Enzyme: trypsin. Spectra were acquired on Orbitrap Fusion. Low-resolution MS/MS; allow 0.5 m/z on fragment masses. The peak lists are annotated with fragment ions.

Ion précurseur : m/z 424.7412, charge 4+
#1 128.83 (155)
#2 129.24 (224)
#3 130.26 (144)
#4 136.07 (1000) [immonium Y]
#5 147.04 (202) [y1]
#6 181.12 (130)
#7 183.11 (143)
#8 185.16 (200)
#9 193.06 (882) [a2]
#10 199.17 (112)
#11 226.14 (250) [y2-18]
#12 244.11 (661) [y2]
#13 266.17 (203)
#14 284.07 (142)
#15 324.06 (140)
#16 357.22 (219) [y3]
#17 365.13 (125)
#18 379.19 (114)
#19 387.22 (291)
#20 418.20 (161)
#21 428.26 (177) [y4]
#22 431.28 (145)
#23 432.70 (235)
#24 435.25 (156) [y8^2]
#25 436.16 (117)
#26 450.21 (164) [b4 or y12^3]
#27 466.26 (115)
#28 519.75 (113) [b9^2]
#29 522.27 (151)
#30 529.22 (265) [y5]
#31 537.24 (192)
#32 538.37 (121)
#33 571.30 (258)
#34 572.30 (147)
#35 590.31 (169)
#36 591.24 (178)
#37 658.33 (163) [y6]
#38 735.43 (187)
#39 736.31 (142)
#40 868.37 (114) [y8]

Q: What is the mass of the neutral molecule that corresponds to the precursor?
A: The calculation (m/z − 1.00728) × 4 returns 1694.936 Da.

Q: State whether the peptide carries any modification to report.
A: No, none to report.

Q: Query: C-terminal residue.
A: Lysine (K)

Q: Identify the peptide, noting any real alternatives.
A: GYQTIHKPIETALPK
Chance of being right: 99%

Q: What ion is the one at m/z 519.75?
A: m/z 519.75 is b9^2: the first 9 residues (GYQTIHKPI), charge 2+.